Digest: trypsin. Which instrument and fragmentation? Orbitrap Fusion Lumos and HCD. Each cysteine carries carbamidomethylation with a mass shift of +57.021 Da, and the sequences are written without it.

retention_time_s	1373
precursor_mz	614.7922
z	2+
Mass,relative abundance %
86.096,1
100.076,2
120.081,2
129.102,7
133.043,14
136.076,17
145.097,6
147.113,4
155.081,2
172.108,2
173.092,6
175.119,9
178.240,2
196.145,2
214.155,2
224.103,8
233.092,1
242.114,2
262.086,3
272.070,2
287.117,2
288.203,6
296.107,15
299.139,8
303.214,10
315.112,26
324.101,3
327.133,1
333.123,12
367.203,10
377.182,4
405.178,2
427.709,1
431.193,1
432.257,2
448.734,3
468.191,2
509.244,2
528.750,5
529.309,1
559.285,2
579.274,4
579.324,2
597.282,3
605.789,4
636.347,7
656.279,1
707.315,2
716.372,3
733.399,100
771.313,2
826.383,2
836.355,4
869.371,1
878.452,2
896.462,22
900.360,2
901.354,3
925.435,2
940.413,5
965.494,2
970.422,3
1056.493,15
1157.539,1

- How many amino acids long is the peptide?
  10 residues in total.

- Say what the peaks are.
  175.12  y1
303.21  y2
432.26  y3
579.32  y4
636.35  y5
733.40  y6
367.20  y6^2
896.46  y7
448.73  y7^2
1056.49  y8
528.75  y8^2
1157.54  y9
579.27  y9^2
173.09  b2
333.12  b3
716.37  y6-17
878.45  y7-18
155.08  b2-18
315.11  b3-18
145.10  a2
605.79  precursor-18^2
262.09  internal TC
296.11  internal CY-28
324.10  internal CY
431.19  internal PGFE
559.29  internal PGFEK
120.08  F immonium
133.04  C(cam) immonium
136.08  Y immonium

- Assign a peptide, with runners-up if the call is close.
  ATCYPGFEKR [99%]

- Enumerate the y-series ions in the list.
  y1, y2, y3, y4, y5, y6, y7, y8 and y9.

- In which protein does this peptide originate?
  DJ-1 family protein (CUB97_06755, A0A2M8M9T7), residues 121 to 130 (other genes whose proteins hold it: 8).